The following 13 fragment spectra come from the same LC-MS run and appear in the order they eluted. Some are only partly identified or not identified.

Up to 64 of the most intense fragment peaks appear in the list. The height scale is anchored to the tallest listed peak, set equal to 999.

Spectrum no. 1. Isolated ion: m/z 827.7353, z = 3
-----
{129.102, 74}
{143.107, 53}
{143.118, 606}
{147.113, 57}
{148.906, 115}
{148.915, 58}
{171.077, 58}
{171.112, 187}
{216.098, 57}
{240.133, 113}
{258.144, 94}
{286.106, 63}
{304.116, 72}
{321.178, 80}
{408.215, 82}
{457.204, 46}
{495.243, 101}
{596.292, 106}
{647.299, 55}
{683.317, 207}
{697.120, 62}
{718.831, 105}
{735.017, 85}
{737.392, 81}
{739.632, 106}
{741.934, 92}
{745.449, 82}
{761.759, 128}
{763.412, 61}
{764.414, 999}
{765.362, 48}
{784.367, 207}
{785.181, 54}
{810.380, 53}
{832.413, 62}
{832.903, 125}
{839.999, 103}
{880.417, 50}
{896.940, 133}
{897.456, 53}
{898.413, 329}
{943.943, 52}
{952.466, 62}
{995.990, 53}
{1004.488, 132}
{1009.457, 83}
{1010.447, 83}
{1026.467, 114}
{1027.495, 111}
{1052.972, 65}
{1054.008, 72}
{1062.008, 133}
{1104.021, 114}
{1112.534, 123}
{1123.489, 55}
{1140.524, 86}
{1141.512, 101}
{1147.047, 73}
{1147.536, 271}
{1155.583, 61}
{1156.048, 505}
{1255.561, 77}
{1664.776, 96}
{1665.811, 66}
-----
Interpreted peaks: none made
Sequence: none found

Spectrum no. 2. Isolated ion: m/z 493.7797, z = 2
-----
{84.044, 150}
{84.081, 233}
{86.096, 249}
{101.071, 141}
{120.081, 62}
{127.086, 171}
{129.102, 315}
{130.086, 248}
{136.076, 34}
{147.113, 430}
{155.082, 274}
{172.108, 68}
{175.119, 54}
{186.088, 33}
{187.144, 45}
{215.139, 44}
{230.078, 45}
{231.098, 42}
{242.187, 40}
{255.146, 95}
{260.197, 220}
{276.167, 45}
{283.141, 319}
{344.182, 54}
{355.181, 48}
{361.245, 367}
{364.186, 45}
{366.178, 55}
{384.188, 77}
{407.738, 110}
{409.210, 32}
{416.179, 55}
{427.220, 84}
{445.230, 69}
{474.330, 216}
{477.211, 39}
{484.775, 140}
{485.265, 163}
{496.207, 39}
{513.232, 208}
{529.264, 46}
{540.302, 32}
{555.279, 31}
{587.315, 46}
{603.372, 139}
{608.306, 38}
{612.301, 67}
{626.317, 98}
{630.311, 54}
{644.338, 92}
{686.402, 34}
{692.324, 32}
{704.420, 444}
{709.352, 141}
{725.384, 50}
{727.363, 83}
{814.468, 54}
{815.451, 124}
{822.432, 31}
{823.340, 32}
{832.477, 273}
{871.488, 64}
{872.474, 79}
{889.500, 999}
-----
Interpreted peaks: none made
Sequence: unidentified

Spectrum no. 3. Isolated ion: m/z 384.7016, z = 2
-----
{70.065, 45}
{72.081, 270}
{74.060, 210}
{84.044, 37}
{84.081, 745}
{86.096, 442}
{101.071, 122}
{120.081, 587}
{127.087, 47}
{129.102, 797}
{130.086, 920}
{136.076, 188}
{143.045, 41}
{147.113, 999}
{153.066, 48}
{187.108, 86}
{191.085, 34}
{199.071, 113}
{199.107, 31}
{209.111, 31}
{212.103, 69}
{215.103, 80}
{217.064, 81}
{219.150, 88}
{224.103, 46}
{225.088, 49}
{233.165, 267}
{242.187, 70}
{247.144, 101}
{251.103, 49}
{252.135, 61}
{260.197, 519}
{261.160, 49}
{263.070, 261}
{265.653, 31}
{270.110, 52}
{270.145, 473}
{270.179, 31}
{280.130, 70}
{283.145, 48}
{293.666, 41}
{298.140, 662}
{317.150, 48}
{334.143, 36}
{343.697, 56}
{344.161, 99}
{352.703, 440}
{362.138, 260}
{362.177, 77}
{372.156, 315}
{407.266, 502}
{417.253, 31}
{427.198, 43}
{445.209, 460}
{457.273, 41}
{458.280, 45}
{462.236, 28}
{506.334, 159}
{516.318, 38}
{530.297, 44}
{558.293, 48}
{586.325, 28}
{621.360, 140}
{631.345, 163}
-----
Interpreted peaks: none made
Sequence: none found

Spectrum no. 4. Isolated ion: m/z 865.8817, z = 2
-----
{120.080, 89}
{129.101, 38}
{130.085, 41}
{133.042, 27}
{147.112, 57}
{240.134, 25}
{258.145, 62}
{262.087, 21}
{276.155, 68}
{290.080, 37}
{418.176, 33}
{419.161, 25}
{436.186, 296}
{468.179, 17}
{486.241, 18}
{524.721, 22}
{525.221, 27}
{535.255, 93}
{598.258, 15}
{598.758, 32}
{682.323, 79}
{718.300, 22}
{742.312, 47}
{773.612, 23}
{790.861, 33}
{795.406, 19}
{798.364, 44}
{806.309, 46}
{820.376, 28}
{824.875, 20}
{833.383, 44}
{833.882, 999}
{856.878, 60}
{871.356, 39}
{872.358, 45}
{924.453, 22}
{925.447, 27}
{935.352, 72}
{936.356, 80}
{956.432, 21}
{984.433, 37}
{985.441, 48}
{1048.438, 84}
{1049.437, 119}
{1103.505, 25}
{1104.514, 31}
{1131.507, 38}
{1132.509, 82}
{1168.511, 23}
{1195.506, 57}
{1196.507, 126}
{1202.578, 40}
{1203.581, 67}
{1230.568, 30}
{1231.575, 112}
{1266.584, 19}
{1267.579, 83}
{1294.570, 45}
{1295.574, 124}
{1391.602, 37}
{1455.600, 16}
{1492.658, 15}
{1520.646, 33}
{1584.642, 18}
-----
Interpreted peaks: none made
Sequence: unidentified
Part of the spectrum fits: GREM(ox)NSDEIFVC(cam)EK [z=2] - 147.112 y1 | 276.155 y2 | 436.186 y3 | 535.255 y4 | 682.323 y5 | 795.406 y6 | 806.309 b7 | 924.453 y7 | 935.352 b8 | 1048.438 b9 | 1195.506 b10 | 1294.570 b11

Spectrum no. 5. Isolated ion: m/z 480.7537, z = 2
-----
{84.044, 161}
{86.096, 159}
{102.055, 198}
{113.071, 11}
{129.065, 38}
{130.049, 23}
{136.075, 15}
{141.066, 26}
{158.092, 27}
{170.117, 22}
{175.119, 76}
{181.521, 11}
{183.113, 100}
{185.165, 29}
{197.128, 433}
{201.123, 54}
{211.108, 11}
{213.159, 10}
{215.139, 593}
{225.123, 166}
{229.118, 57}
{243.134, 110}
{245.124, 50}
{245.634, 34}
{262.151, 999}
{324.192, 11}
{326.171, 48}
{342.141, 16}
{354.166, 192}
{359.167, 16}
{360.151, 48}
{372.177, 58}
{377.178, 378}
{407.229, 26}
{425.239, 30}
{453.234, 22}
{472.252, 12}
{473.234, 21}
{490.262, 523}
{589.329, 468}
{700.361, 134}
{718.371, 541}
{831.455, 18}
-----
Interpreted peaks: 175.119 y1 | 377.178 y3 | 490.262 y4 | 245.634 y4^2+ | 718.371 y6 | 831.455 y7 | 243.134 b2 | 158.092 y1-NH3 | 359.167 y3-H2O | 360.151 y3-NH3 | 472.252 y4-H2O | 473.234 y4-NH3 | 700.361 y6-H2O | 407.229 y7-H2O^2+ | 225.123 b2-H2O | 453.234 b4-H2O | 102.055 a1 | 215.139 a2 | 183.113 int(IS-H2O) | 201.123 int(IS) | 229.118 int(LD) | 84.044 immonium E-H2O | 86.096 immonium L/I
Sequence: EILDISDR (confidence 75%) or EILDIDSR (confidence 10%) or none of these (confidence 15%)

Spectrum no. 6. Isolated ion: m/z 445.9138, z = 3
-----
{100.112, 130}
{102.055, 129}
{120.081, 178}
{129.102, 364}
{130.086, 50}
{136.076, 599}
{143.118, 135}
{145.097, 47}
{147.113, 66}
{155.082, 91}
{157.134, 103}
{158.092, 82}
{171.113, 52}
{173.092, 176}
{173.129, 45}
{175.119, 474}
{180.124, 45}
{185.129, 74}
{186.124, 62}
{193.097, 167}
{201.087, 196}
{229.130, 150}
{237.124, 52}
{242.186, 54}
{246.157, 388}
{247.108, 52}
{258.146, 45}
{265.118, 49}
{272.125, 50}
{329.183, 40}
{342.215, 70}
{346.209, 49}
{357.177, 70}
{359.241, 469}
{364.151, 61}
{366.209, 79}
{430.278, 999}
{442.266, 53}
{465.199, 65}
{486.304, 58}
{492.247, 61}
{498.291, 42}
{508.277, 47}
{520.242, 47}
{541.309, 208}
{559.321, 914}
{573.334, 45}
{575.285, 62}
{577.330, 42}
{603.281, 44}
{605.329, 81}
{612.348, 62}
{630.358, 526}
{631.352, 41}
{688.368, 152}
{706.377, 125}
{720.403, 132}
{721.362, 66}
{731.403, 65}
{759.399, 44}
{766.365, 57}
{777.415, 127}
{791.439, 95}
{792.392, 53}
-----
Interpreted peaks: none made
Sequence: none found

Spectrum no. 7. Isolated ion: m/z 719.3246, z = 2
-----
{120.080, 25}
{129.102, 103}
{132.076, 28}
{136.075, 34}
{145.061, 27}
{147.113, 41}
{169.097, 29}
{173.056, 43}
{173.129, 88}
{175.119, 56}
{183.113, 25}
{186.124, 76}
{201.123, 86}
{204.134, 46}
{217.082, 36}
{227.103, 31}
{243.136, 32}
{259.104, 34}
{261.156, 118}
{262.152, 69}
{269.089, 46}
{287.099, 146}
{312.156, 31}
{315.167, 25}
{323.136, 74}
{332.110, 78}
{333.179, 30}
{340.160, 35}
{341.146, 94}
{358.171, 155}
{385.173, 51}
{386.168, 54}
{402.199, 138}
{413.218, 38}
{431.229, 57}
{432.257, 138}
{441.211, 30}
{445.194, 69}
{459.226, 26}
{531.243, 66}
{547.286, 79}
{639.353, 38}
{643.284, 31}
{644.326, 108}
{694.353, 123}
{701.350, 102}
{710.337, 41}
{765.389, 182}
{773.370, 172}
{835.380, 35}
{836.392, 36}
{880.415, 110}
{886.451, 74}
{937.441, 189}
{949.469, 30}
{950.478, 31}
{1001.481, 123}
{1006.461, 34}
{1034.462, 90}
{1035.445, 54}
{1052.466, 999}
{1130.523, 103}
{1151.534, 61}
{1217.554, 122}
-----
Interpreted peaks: none made
Sequence: no reliable match

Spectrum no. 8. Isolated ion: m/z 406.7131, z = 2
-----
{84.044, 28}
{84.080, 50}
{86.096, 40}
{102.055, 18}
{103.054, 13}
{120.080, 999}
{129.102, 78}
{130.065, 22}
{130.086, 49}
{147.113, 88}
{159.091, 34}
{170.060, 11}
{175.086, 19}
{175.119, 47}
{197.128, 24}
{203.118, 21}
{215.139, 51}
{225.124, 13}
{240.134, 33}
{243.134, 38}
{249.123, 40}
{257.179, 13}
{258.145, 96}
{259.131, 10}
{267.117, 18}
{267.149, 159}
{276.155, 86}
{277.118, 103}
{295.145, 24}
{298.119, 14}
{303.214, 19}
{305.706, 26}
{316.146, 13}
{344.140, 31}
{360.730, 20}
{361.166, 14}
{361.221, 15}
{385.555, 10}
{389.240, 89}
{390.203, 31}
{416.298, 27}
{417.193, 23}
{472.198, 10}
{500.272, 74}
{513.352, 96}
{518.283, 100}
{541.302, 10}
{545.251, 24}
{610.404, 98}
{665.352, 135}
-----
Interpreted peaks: none made
Sequence: unassigned

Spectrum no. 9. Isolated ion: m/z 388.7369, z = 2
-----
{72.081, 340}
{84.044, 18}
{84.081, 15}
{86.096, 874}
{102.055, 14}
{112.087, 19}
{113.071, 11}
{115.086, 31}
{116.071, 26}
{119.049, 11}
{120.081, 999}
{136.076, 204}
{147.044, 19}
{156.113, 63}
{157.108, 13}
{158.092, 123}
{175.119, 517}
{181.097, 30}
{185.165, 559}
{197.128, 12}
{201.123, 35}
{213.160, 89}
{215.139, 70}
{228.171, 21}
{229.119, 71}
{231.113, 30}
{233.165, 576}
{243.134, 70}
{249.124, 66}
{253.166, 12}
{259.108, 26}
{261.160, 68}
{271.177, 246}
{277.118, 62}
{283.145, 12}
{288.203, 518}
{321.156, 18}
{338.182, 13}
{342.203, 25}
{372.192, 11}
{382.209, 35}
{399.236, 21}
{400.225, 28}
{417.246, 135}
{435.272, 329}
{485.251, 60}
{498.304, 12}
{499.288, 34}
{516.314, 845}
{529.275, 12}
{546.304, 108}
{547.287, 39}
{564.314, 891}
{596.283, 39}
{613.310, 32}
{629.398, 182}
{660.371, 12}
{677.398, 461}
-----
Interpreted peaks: none made
Sequence: no reliable match

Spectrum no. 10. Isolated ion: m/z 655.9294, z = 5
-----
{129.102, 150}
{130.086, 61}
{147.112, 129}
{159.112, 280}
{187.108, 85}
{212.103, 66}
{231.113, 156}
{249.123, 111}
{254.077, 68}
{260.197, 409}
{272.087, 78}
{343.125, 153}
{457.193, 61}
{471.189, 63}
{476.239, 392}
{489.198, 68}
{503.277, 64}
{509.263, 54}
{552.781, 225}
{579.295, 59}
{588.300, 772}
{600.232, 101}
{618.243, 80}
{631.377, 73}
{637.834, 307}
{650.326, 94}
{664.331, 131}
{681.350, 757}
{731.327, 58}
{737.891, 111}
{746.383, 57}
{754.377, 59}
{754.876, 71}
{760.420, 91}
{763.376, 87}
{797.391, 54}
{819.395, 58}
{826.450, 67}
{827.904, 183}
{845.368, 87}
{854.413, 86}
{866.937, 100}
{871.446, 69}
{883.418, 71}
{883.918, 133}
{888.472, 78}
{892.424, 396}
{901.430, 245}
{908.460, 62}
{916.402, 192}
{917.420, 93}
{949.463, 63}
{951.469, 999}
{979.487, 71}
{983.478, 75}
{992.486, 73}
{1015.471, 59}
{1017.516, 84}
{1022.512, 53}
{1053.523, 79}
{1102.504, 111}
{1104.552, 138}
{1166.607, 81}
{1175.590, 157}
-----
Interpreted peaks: none made
Sequence: no reliable match

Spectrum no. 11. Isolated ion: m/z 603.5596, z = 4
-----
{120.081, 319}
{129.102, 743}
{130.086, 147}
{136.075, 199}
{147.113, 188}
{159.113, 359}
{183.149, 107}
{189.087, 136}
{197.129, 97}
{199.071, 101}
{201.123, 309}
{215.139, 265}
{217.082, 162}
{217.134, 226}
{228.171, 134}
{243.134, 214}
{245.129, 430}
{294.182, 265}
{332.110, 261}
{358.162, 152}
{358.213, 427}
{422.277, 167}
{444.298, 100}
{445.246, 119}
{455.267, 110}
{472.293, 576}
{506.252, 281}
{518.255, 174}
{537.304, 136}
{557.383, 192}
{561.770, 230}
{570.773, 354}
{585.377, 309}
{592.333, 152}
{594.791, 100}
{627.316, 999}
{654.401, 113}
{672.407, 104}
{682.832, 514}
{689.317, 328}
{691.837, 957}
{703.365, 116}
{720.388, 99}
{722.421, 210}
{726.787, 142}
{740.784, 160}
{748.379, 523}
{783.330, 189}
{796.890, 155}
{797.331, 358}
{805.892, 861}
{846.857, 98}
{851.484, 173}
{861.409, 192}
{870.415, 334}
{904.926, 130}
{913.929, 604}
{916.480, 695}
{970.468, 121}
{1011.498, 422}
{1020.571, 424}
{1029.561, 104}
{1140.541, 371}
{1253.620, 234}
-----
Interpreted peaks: none made
Sequence: no peptide assigned

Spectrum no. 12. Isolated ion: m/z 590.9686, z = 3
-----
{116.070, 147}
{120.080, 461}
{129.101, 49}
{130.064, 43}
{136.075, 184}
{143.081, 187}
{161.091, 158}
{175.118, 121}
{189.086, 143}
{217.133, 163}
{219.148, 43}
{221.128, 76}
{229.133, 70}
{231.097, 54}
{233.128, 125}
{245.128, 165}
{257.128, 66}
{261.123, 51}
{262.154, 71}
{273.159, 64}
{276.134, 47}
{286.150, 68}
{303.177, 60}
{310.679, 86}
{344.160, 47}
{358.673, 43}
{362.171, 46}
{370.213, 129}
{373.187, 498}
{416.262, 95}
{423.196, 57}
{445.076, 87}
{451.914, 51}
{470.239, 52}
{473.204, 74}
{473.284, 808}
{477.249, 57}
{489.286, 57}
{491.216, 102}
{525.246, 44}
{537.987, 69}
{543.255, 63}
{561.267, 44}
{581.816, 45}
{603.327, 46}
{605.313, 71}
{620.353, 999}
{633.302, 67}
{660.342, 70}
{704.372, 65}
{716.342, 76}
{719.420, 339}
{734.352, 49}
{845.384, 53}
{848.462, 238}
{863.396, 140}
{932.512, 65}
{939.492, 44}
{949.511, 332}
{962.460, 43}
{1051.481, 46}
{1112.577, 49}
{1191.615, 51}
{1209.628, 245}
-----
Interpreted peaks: none made
Sequence: no confident match
Part of the spectrum fits: STPFQPYTEVFGLQR [z=3] - 175.118 y1 | 189.086 b2 | 303.177 y2 | 416.262 y3 | 473.284 y4 | 561.267 b5 | 620.353 y5 | 719.420 y6 | 848.462 y7 | 949.511 y8 | 1112.577 y9 | 1209.628 y10

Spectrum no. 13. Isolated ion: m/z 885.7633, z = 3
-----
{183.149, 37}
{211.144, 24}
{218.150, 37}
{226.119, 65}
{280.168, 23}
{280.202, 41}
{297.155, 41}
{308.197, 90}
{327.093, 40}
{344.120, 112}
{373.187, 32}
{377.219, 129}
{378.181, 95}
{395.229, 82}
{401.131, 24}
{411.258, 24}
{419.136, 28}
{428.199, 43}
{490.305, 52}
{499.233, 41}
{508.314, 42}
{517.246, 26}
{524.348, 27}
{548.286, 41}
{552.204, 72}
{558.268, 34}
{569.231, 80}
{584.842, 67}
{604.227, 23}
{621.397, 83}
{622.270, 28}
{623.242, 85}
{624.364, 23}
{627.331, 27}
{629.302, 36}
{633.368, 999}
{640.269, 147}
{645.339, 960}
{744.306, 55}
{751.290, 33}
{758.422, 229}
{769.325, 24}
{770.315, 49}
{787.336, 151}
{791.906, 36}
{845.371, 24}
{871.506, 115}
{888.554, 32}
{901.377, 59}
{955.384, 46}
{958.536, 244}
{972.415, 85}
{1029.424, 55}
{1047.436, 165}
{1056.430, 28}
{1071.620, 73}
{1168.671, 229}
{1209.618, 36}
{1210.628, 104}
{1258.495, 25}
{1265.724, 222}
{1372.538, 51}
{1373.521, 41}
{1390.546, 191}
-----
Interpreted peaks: none made
Sequence: unknown

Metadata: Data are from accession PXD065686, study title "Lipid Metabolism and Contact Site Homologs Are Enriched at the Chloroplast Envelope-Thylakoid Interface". Source species: Lathyrus oleraceus. Sample details: material: chloroplast membrane fraction; extract: sucrose gradient membrane fraction, in-gel tryptic digest. Digestion of the proteins employed trypsin. Analysis was carried out on Orbitrap Eclipse.